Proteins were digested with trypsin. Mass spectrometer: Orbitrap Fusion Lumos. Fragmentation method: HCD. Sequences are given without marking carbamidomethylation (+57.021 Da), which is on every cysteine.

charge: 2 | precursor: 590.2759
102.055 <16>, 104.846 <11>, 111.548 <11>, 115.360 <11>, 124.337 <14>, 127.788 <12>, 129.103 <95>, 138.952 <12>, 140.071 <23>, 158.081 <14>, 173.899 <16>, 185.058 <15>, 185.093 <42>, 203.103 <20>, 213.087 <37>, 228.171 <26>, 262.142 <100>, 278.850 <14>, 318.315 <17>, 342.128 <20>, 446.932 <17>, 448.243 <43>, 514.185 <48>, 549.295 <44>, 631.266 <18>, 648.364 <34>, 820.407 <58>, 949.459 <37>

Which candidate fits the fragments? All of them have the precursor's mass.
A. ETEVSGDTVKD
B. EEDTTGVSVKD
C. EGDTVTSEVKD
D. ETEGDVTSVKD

Select D (ETEGDVTSVKD). The b and y ion matches total 3 for A, 2 for B, 1 for C and 7 for D.

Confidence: firm, 99%
Annotation:
102.055: a1
203.103: a2
213.087: b2-H2O
228.171: internal-VK
262.142: y2
448.243: y4
514.185: b5-H2O
549.295: y5
631.266: b6
648.364: y6
820.407: y8
949.459: y9